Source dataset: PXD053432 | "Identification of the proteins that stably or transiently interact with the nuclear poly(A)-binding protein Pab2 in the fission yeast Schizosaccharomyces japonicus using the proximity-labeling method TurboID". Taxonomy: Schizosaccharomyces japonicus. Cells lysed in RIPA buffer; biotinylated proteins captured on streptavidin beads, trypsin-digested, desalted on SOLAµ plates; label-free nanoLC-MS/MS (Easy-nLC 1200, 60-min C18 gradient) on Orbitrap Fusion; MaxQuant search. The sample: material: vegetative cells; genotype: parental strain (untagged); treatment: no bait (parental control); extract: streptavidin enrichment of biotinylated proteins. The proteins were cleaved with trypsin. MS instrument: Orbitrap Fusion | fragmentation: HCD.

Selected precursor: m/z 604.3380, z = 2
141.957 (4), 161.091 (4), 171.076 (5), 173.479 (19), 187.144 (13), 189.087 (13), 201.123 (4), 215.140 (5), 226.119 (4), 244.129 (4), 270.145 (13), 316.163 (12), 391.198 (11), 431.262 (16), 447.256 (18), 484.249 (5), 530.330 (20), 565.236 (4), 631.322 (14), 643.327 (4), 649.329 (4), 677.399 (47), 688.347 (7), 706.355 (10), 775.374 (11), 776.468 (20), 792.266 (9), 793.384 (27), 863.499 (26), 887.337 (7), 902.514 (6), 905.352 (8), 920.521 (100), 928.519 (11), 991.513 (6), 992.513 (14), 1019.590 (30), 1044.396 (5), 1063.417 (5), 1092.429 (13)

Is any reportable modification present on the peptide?
Negative.

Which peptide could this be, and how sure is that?
- STVGSVFVGNLK [0.99]

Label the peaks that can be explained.
161.091 = a2; 171.076 = b2-H2O; 189.087 = b2; 201.123 = internal TV; 226.119 = internal VGS-H2O; 244.129 = internal VGS; 270.145 = b3-H2O; 391.198 = internal GSVF; 431.262 = y4; 530.330 = y5; 677.399 = y6; 776.468 = y7; 863.499 = y8; 902.514 = y9-H2O; 920.521 = y9; 1019.590 = y10

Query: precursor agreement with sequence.
The expected m/z is 604.3377, making the error +0.5 ppm.

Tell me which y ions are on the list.
y4, y5, y6, y7, y8, y9 and y10.

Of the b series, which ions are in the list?
b2.

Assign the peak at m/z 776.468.
For m/z 776.468, the assignment is y7: the last 7 residues (VFVGNLK), charge 1+.